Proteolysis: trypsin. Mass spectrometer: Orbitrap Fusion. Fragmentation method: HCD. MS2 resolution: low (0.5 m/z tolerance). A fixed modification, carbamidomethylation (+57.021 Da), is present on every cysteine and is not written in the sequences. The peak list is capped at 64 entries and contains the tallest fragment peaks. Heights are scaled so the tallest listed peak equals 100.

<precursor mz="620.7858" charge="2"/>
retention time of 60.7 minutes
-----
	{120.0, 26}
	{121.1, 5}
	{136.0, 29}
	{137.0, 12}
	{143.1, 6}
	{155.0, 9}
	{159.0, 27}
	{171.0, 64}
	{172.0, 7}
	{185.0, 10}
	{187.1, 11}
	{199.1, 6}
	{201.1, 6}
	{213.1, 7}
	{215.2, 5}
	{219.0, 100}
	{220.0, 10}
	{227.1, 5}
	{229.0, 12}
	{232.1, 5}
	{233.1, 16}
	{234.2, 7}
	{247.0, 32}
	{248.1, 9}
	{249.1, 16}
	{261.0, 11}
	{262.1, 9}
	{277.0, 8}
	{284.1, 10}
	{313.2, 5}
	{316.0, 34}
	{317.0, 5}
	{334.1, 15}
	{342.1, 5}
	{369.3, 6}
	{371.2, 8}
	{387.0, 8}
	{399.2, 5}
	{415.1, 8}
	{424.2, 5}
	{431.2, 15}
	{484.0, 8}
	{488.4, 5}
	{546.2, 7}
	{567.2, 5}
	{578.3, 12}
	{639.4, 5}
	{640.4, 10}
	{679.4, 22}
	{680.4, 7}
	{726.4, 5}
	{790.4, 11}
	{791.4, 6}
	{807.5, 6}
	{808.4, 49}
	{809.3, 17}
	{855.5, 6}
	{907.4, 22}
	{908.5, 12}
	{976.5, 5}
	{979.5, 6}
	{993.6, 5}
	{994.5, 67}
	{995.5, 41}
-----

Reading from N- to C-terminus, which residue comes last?
Lysine [K].

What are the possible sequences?
DMSVETFFEK(+8) - 99%

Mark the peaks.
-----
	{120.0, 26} imm(F)
	{121.1, 5} unknown
	{136.0, 29} unknown
	{137.0, 12} unknown
	{143.1, 6} unknown
	{155.0, 9} y1
	{159.0, 27} unknown
	{171.0, 64} unknown
	{172.0, 7} unknown
	{185.0, 10} unknown
	{187.1, 11} unknown
	{199.1, 6} unknown
	{201.1, 6} unknown
	{213.1, 7} unknown
	{215.2, 5} unknown
	{219.0, 100} a2
	{220.0, 10} unknown
	{227.1, 5} unknown
	{229.0, 12} b2-18
	{232.1, 5} unknown
	{233.1, 16} unknown
	{234.2, 7} unknown
	{247.0, 32} b2
	{248.1, 9} unknown
	{249.1, 16} unknown
	{261.0, 11} unknown
	{262.1, 9} unknown
	{277.0, 8} unknown
	{284.1, 10} y2
	{313.2, 5} unknown
	{316.0, 34} b3-18
	{317.0, 5} unknown
	{334.1, 15} b3
	{342.1, 5} unknown
	{369.3, 6} unknown
	{371.2, 8} unknown
	{387.0, 8} unknown
	{399.2, 5} unknown
	{415.1, 8} b4-18
	{424.2, 5} unknown
	{431.2, 15} y3
	{484.0, 8} unknown
	{488.4, 5} unknown
	{546.2, 7} unknown
	{567.2, 5} unknown
	{578.3, 12} y4
	{639.4, 5} unknown
	{640.4, 10} unknown
	{679.4, 22} y5
	{680.4, 7} y5 M+1
	{726.4, 5} unknown
	{790.4, 11} y6-18
	{791.4, 6} unknown
	{807.5, 6} unknown
	{808.4, 49} y6
	{809.3, 17} y6 M+1
	{855.5, 6} unknown
	{907.4, 22} y7
	{908.5, 12} y7 M+1
	{976.5, 5} y8-18
	{979.5, 6} unknown
	{993.6, 5} unknown
	{994.5, 67} y8
	{995.5, 41} y8 M+1
-----

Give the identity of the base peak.
For m/z 219.0, the assignment is a2: the first 2 residues (DM), charge 1+, minus CO.

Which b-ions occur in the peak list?
b2 and b3.

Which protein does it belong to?
Nucleolar complex protein 2 (NOC2, P39744), residues 68 to 77.

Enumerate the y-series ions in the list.
y1, y2, y3, y4, y5, y6, y7 and y8.